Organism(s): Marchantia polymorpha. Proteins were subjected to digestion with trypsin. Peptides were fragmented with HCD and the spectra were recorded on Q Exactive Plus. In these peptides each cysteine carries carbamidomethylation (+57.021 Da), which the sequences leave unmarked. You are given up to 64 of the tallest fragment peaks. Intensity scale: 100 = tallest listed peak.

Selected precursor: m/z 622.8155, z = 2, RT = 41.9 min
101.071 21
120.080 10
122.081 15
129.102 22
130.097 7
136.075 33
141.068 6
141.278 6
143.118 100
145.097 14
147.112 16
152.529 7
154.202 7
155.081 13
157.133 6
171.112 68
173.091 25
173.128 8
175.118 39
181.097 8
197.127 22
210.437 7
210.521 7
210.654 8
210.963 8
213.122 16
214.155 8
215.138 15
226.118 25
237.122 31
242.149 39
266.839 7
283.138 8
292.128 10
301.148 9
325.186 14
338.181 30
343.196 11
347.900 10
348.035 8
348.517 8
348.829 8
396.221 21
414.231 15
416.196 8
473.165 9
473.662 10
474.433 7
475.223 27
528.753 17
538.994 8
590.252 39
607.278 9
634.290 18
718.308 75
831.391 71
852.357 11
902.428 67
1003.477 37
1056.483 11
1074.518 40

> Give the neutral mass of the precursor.
1243.616 Da; that is (m/z − 1.00728) times 2.

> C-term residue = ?
It is arginine (R).

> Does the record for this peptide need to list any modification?
No modification to report.

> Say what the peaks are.
101.071 -> imm Q, 143.118 -> a2+, 145.097 -> int. AT-CO, 155.081 -> int. AT-H2O, 171.112 -> b2+, 173.091 -> int. AT, 175.118 -> y1+, 214.155 -> a3+, 242.149 -> b3+, 325.186 -> b4-H2O+, 343.196 -> b4+, 396.221 -> b5-H2O+, 414.231 -> b5+, 416.196 -> y7++, 475.223 -> y4+, 528.753 -> y10-H2O++, 590.252 -> y5+, 718.308 -> y6+, 831.391 -> y7+, 902.428 -> y8+, 1003.477 -> y9+, 1074.518 -> y10+

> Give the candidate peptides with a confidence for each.
GIATAIQDNGER
Reliability: confident, 99%

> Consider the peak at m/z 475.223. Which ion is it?
mz=475.223; ion=y4+; description=the last 4 residues (NGER), charge 1+

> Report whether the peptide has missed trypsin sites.
Zero.